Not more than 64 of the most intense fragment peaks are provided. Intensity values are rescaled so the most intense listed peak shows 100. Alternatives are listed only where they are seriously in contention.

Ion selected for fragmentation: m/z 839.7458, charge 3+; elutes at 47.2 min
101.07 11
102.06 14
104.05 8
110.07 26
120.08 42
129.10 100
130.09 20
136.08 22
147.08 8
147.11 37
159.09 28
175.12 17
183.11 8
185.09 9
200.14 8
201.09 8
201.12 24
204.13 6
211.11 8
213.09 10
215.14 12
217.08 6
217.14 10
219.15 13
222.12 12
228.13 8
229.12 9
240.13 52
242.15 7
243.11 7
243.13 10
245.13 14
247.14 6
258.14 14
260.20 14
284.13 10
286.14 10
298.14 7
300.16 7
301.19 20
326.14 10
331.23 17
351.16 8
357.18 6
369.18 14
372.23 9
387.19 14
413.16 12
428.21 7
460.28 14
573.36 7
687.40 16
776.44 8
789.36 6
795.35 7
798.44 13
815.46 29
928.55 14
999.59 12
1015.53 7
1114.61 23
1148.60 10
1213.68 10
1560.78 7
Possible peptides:
- Q[Deamidated]KESAQFHSMEVDAIQNIEALK, 98%
Mods: deamidation on Q1
Theoretical neutral mass: 2516.2217 Da
Precursor error: -2.4 ppm
Share of listed intensity explained: 72%
Backbone bonds with an ion: 14 of 21
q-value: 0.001
Protein: Uncharacterized protein (PCOR1329_LOCUS73269, A0ABN9X465)
Position in protein: 173-194
Measured neutral mass: 2516.216 Da
Order taken from the database: Q1-K2, S4-H8, S9-E11
Fragment ions: y1 = 147.11, y2 = 260.20, y3 = 331.23, y4 = 460.28, y5 = 573.36, y6 = 687.40, y7 = 815.46, y8 = 928.55, y9 = 999.59, y10 = 1114.61, y11 = 1213.68, y14 = 1560.78, b2 = 258.14, b3 = 387.19, b14++ = 795.35, y1-H2O = 129.10, y1-NH3 = 130.09, y7-NH3 = 798.44, b2-H2O = 240.13, b3-H2O = 369.18, b3-H2O++ = 185.09, a1 = 102.06, int. NI-CO = 200.14, int. EA = 201.09, int. EV-CO = 201.12, int. EV-H2O = 211.11, int. IE-CO = 215.14, int. ES = 217.08, int. NI = 228.13, int. EV = 229.12, int. IQ = 242.15, int. QN = 243.11, int. IE = 243.13, int. VDA = 286.14, int. DAI = 300.16, int. NIE = 357.18, int. DAIQ = 428.21, Q immonium = 101.07, M immonium = 104.05, H immonium = 110.07, F immonium = 120.08

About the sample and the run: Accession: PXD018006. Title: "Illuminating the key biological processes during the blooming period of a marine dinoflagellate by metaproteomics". In terms of species, the sample is from Prorocentrum donghaiense. Sample conditions: material: cells (field phytoplankton); setting: coastal sea, dinoflagellate bloom area; extract: tryptic peptides, high-pH reversed-phase fraction. Peptides were produced with trypsin as the protease. Fragmentation: HCD; instrument: Q Exactive HF.